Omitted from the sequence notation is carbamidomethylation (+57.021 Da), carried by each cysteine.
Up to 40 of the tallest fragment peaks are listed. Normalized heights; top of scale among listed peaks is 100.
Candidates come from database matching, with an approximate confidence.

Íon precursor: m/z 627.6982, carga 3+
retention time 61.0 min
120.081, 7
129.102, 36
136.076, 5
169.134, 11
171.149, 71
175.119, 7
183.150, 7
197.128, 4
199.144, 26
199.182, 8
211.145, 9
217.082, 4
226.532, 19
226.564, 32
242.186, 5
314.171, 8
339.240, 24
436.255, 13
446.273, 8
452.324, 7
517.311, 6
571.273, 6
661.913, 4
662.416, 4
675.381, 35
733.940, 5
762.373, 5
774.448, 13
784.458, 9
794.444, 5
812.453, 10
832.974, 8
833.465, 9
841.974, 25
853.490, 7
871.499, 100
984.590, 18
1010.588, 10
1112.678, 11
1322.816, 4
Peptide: VVDTGSPIKIPVGTATLGR
How sure: 0.99
Modifications: none
Theoretical neutral mass: 1880.0731 Da
Intensity explained: 78%
Protein match: ATP synthase subunit beta (FOMPIDRAFT_159522, S8FSB8)
Position in protein: 136-154
Observed mass: 1880.073 Da
Residues the ladder does not order: G5-S6, P7-I8, G13-T14, T16-G18
Annotation: 169.134 -> PV-CO internal | 171.149 -> a2+ | 175.119 -> y1+ | 183.150 -> PI-CO internal | 197.128 -> PV internal | 199.144 -> b2+ | 211.145 -> PI internal | 217.082 -> DT internal | 242.186 -> IK internal | 314.171 -> b3+ | 339.240 -> PIK internal | 436.255 -> y9++ | 446.273 -> y4+ | 452.324 -> PIKI internal | 517.311 -> y5+ | 661.913 -> y13++ | 662.416 -> y13++ isotope | 675.381 -> y7+ | 733.940 -> y15++ | 774.448 -> y8+ | 784.458 -> y16++ | 832.974 -> y17-H2O++ | 833.465 -> y17-NH3++ | 841.974 -> y17++ | 853.490 -> y9-H2O+ | 871.499 -> y9+ | 984.590 -> y10+ | 1010.588 -> b10+ | 1112.678 -> y11+ | 1322.816 -> y13+

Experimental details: The sample was taken from Fomitopsis pinicola. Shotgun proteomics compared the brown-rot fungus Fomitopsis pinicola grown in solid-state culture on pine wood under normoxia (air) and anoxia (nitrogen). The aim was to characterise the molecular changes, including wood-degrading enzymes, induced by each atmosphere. Enzyme used for proteolysis: trypsin. Spectra were acquired on Orbitrap Exploris 480.